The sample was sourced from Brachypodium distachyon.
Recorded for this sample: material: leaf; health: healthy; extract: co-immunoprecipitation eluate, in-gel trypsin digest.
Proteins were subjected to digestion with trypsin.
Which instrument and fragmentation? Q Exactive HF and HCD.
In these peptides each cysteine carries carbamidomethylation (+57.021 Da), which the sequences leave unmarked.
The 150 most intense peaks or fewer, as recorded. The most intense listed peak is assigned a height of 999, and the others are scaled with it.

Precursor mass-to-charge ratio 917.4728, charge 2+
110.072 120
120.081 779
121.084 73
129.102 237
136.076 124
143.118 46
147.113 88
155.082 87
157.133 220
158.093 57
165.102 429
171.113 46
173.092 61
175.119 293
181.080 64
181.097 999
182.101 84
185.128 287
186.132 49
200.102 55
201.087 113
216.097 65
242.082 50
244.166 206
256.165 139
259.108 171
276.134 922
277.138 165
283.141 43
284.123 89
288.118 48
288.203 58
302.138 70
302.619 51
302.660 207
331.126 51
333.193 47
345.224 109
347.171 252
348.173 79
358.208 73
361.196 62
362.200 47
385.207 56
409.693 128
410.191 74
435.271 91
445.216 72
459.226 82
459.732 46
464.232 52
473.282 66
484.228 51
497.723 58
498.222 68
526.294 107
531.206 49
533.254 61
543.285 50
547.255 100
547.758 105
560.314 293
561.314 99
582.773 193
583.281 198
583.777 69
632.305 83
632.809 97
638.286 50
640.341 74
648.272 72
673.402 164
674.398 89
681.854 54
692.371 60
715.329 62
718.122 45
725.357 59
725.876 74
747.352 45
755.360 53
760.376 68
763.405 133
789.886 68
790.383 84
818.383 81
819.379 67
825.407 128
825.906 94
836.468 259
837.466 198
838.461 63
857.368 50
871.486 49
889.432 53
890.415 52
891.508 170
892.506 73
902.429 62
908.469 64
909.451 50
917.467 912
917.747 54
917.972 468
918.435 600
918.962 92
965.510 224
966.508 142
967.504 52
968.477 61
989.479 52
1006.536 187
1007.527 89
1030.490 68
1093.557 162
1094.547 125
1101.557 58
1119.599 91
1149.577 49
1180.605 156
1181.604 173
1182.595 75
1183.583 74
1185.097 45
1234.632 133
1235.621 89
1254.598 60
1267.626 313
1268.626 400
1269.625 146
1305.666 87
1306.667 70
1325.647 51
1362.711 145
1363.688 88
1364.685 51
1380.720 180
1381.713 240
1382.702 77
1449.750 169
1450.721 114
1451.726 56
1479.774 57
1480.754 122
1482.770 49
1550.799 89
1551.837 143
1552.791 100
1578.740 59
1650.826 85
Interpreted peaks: 175.12 -> y1 +R; 288.20 -> y2 +L; 435.27 -> y3 +F; 692.37 -> y5 +QE; 763.41 -> y6 +A; 891.51 -> y7 +K; 1006.54 -> y8 +D; 1119.60 -> y9 +I; 560.31 -> y9++; 1234.63 -> y10 +D; 1305.67 -> y11 +A; 1362.71 -> y12 +G; 681.85 -> y12++; 1449.75 -> y13 +S; 725.36 -> y13++; 789.89 -> y14++ +E; 825.41 -> y15++ +A; 185.13 -> b2 +AL; 256.17 -> b3 +A; 385.21 -> b4 +E; 715.33 -> b8; 158.09 -> y1-NH3; 157.13 -> a2; 908.47 -> p-H2O++; 917.47 -> p++; 216.10 -> internal-SGA; 288.12 -> internal-AES; 331.13 -> internal-SGAD; 120.08 -> imm. F; 121.08 -> imm. F isotope; 186.13 -> b2 isotope; 790.38 -> y14++ isotope; 825.91 -> y15++ isotope; 892.51 -> y7 isotope; 917.97 -> p++ isotope; 1306.67 -> y11 isotope
Interpretation: ALAESGADIDKAQEFLR
Match probability: 0.99
Modifications: none; Calculated monoisotopic mass: 1832.9268 Da; Intensity explained: 30%; Bonds covered: 14 of 16; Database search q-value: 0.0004; Species: Brachypodium distachyon; Order not shown by the fragments: A1-L2, Q13-E14